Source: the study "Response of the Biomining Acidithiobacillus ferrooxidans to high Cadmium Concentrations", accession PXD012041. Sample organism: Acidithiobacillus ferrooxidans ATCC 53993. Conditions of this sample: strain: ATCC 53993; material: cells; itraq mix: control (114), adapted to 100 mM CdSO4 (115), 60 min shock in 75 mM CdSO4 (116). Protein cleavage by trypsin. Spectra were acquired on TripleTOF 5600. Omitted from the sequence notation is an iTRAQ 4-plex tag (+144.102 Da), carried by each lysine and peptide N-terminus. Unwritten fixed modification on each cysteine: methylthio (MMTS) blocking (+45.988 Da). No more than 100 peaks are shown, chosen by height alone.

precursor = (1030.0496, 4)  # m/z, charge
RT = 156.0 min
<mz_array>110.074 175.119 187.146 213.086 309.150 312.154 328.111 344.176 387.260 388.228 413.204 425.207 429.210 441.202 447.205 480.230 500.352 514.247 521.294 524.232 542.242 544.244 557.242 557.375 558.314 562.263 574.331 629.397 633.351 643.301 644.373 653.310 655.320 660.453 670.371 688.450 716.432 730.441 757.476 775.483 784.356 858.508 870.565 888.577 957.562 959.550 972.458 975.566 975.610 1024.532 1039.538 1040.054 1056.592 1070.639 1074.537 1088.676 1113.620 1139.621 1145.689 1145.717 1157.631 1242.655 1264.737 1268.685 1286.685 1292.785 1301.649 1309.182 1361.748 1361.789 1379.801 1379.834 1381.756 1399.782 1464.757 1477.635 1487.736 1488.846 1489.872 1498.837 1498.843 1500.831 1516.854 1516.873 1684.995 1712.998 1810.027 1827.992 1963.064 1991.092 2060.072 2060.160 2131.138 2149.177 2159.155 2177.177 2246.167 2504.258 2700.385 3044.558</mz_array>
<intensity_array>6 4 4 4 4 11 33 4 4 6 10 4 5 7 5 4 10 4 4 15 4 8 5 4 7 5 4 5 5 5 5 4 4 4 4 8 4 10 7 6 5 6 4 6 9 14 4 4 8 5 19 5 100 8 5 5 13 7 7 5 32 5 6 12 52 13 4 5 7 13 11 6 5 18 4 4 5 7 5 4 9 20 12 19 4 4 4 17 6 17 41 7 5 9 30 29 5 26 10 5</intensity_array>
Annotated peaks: [(1056.59, "y9"), (1286.69, "y11"), (2060.07, "b17-H2O"), (328.11, "internal PDD"), (1157.63, "y10"), (2159.16, "b18-H2O"), (2177.18, "b18"), (2504.26, "b21"), (1500.83, "y13"), (1516.87, "b12"), (1039.54, "b17 2+"), (1399.78, "y12"), (1827.99, "b15"), (1991.09, "b16"), (959.55, "y8"), (1361.79, "b11-H2O"), (1292.79, "b10"), (1268.69, "y11-H2O"), (1379.80, "b11"), (312.15, "internal PVD"), (730.44, "y6"), (500.35, "y4"), (2700.39, "b23-H2O"), (1498.84, "b12-H2O"), (2149.18, "a18"), (688.45, "b4"), (975.61, "b7"), (1139.62, "y10-H2O"), (757.48, "b5-H2O"), (110.07, "immonium H"), (1963.06, "b34-H2O 2+"), (858.51, "y7"), (888.58, "b6"), (775.48, "b5"), (1145.72, "b9"), (629.40, "y5"), (1381.76, "y12-H2O"), (3044.56, "b26-NH3"), (1088.68, "b8"), (1309.18, "b22 2+"), (1713.00, "b14"), (1685.00, "a14"), (870.57, "b6-H2O"), (542.24, "internal PDDIT"), (1810.03, "b15-H2O"), (557.38, "b3-H2O"), (213.09, "internal PD"), (175.12, "y1")]
Best candidate: GKTLSLSLGFSHPVDYSVPDDITIETPTQTEIVIR
P(correct): 0.99
Modified residues: only the fixed ones; Theoretical neutral mass: 4116.1874 Da; Error: -4.4 ppm; Bond coverage: 26 of 34; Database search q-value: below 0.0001; Species: Acidithiobacillus ferrooxidans; Neutral mass: 4116.169 Da; Residues whose order the peaks leave open: G1-L4, P13-V14, P19-D21, I32-I34